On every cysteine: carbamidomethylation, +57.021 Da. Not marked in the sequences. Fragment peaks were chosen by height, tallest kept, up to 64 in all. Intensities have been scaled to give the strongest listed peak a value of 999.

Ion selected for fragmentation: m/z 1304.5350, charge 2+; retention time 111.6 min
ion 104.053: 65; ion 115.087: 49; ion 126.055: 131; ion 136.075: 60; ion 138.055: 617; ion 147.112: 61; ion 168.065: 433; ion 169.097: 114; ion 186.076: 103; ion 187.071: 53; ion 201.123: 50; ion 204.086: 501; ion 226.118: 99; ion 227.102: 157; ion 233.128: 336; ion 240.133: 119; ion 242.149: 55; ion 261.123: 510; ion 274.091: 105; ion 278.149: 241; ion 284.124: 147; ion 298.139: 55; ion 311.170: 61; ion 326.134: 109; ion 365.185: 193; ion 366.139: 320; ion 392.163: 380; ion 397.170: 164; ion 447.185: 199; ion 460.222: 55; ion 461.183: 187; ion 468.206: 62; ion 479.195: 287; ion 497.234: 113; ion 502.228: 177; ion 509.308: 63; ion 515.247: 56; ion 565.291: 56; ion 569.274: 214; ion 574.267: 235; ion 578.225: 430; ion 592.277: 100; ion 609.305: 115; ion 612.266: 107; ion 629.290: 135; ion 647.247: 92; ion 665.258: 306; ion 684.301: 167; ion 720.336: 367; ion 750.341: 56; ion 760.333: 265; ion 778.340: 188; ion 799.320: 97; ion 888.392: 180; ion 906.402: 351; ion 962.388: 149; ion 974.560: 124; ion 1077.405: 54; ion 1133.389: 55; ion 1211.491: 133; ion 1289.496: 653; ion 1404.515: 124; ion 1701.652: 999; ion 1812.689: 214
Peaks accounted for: 147.112 y1; 278.149 y2; 365.185 y3; 569.274 y5; 684.301 y6; 799.320 y7; 962.388 y8; 1077.405 y9; 1289.496 y11; 1404.515 y12; 1701.652 y15; 187.071 b2; 284.124 b3; 447.185 b4; 578.225 b5; 665.258 b6; 778.340 b7; 906.402 b8; 261.123 y2-NH3; 1812.689 y16-NH3; 647.247 b6-H2O; 760.333 b7-H2O; 888.392 b8-H2O; 750.341 a7; 169.097 int PA; 201.123 int SI; 226.118 int QP; 227.102 int EP; 242.149 int IQ; 298.139 int PAE; 392.163 int PYM; 460.222 int MSIQ; 479.195 int PYMS; 592.277 int PYMSI; 720.336 int PYMSIQ; 104.053 imm M; 136.075 imm Y
Candidates:
1) GEPYMSIQPAEDPDDYDDGFSMK isolated at M+1	0.90
Modified residues: none | Elemental formula: C112H159N25O43S2 | Matched intensity: 63% | Source protein: SWI/SNF-related matrix-associated actin-dependent regulator of chromatin subfamily E member 1 (SMARCE1, Q969G3) | Organism: Homo sapiens | Observed mass: 2607.055 Da (M+1 peak)

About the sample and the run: Species: Homo sapiens. Experimental condition: method: strong cation exchange fractionation; extract: strong cation exchange peptide fraction; fraction: SCX fraction 2. The protease used was trypsin. Ion dissociation was performed by HCD.